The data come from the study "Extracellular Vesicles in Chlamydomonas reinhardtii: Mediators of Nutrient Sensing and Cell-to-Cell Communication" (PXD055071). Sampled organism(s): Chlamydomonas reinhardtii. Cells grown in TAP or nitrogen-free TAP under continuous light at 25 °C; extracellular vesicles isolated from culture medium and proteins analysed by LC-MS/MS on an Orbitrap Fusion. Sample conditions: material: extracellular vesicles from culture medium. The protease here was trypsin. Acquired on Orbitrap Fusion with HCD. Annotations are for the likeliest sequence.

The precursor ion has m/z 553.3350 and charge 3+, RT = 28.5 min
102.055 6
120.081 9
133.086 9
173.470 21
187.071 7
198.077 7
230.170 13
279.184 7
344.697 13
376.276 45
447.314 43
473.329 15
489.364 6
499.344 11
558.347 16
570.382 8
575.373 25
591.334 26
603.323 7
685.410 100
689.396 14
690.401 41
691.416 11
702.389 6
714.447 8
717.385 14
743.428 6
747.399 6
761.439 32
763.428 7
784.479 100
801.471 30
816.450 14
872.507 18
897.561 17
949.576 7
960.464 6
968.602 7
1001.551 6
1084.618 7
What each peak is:
  376.276 y1+
  447.314 y2+
  575.373 y3+
  690.401 y4+
  761.439 y5+
  499.344 b3+
  570.382 b4+
  685.410 b5+
  784.479 b6+
  897.561 b7+
  968.602 b8+
  558.347 y3-NH3+
  743.428 y5-H2O+
  187.071 internal AD
  230.170 whole tag
Best match: (+229.16)-GLVADVIADQAK(+229.16), 0.99
Elemental formula: C68[13C]8H130N16[15N]2O22
Mass error: +0.9 ppm
Matched intensity: 63%
Backbone bonds with an ion: 9 of 11
Protein: Uncharacterized protein (CHLRE_01g012350v5, A0A2K3E5I9)
Protein positions: 40-51
Protein's organism: Chlamydomonas reinhardtii
Precursor neutral mass: 1656.983 Da
Residues whose order the peaks leave open: G1-V3